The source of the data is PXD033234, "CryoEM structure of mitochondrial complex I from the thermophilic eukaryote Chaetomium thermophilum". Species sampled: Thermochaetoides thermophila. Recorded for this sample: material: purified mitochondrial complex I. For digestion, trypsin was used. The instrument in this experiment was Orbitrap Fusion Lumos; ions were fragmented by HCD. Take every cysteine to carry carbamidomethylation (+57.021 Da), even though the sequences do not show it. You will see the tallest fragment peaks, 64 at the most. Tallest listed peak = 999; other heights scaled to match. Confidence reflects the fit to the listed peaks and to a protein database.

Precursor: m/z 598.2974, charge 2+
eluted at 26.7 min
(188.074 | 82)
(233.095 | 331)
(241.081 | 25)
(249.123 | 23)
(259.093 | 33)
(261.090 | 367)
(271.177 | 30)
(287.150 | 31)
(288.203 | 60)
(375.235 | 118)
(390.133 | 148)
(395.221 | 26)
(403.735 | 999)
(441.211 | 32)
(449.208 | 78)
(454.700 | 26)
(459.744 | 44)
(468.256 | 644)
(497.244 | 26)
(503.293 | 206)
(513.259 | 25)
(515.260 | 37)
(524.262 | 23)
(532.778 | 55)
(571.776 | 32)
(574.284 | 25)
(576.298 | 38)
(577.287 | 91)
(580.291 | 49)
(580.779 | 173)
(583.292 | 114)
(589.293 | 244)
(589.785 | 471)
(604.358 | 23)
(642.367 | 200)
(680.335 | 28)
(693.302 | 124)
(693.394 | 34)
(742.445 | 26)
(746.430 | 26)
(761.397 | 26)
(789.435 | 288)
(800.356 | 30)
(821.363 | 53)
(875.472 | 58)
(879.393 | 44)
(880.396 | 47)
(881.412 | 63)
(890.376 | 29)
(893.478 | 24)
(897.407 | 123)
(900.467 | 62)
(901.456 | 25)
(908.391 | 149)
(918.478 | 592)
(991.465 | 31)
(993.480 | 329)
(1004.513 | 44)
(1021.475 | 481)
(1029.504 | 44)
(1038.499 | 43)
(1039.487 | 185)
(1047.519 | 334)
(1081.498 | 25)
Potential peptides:
1. MEEFRQSLR: 0.99
Modified residues: none | Molecular formula: C50H82N16O16S | Share of listed intensity explained: 78% | Bonds covered: 7 of 8 | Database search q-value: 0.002 | Protein match: NADH-ubiquinone oxidoreductase 49 kDa subunit-like protein (CTHT_0057080, G0SCG0) | Position in protein: 377-385 | Organism: Chaetomium thermophilum | Measured neutral mass: 1194.580 Da
Peaks accounted for:
288.203: y2
375.235: y3
503.293: y4
403.735: y6(2+)
468.256: y7(2+)
532.778: y8(2+)
261.090: b2
390.133: b3
693.302: b5
821.363: b6
908.391: b7
454.700: b7(2+)
1021.475: b8
271.177: y2-17
642.367: y5-17
789.435: y6-17
395.221: y6-17(2+)
918.478: y7-17
459.744: y7-17(2+)
1047.519: y8-17
524.262: y8-17(2+)
890.376: b7-18
233.095: a2
880.396: a7
993.480: a8
589.293: prec-18(2+)
589.785: prec-17(2+)
241.081: int(EE-18)
259.093: int(EE)